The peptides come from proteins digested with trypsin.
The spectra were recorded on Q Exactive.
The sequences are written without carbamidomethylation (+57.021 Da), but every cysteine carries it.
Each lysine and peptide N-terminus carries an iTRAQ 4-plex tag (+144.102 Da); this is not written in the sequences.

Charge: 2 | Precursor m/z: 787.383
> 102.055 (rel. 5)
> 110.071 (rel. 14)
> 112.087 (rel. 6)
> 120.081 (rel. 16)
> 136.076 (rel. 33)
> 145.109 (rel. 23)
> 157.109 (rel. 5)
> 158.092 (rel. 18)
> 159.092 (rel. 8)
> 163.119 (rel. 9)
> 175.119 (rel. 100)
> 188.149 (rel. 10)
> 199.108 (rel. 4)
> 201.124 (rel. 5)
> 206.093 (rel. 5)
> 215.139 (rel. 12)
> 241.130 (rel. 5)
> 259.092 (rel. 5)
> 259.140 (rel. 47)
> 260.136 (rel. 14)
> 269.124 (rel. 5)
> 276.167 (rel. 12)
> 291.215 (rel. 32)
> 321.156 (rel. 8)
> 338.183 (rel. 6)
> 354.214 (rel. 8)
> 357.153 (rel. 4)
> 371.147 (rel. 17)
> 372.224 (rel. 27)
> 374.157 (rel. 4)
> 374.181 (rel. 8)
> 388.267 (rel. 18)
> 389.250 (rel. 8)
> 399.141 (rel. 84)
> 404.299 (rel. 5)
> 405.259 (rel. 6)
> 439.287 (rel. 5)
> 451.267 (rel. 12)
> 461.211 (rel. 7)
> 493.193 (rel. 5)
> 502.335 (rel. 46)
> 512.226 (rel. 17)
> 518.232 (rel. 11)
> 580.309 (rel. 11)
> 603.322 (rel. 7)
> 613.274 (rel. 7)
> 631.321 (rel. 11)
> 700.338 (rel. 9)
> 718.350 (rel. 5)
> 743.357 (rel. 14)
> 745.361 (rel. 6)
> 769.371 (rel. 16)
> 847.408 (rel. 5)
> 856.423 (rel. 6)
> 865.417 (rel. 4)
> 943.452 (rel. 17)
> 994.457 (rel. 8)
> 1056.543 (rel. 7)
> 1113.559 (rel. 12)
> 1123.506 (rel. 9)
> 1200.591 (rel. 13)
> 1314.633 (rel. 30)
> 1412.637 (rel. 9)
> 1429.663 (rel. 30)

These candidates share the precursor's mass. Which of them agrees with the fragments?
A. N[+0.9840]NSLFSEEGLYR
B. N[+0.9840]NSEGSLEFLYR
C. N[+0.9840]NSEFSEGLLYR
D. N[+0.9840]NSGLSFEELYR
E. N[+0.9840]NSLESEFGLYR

D

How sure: 99%
Fragment matches:
| m/z | ion |
|---|---|
| 102.055 | immonium E |
| 112.087 | immonium R-17 |
| 120.081 | immonium F |
| 136.076 | immonium Y |
| 145.109 | whole tag |
| 157.109 | y1-18 |
| 158.092 | y1-17 |
| 175.119 | y1 |
| 201.124 | internal LS |
| 259.092 | internal EE |
| 260.136 | b1 |
| 321.156 | y2-17 |
| 338.183 | y2 |
| 357.153 | b2-17 |
| 374.181 | b2 |
| 451.267 | y3 |
| 461.211 | b3 |
| 493.193 | internal SFEE |
| 518.232 | b4 |
| 580.309 | y4 |
| 603.322 | a5 |
| 631.321 | b5 |
| 700.338 | b6-18 |
| 718.350 | b6 |
| 847.408 | b7-18 |
| 856.423 | y6 |
| 865.417 | b7 |
| 943.452 | y7 |
| 994.457 | b8 |
| 1056.543 | y8 |
| 1113.559 | y9 |
| 1123.506 | b9 |
| 1200.591 | y10 |
| 1314.633 | y11 |